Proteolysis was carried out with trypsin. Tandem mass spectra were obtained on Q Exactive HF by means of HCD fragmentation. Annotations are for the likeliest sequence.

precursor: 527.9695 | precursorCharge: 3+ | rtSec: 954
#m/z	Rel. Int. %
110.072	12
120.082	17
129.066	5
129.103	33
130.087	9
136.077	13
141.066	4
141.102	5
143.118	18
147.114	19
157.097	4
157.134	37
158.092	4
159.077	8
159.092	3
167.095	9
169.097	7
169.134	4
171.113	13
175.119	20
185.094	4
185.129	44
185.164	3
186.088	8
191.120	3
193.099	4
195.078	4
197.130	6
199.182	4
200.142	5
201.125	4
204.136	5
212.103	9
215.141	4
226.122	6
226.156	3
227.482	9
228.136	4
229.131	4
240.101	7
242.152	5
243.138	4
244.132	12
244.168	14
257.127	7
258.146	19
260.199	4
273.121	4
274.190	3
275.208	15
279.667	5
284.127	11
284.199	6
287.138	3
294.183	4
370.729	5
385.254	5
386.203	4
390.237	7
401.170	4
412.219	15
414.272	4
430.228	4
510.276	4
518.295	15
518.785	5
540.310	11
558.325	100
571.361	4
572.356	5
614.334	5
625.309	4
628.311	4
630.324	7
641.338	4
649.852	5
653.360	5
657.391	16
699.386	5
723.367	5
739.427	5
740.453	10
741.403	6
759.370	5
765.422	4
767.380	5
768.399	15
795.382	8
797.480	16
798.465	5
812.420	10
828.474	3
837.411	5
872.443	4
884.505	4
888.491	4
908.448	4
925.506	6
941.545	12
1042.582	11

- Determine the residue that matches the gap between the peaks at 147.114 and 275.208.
  A gap of 128.094 fits lysine (K), residue mass 128.095.

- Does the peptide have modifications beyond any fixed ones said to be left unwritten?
  No, none to report.

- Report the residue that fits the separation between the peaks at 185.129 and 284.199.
  The gap equals 99.070 and corresponds to valine (V), which has a residue mass of 99.068.

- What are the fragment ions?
  147.114,y1
275.208,y2
390.237,y3
558.325,y5
279.667,y5 2+
657.391,y6
884.505,y8
941.545,y9
1042.582,y10
614.334,y12 2+
649.852,y13 2+
699.386,y14 2+
185.129,b2
284.199,b3
540.310,b6
812.420,b9
925.506,b10
129.103,y1-H2O
130.087,y1-NH3
641.338,y13-NH3 2+
157.134,a2
273.121,internal-TGN
386.203,internal-TGNL
412.219,internal-PADK

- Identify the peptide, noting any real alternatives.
  IAVAGQTGNLVPADKK
Confidence: 0.99

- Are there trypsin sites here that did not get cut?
  missed=1; after K15.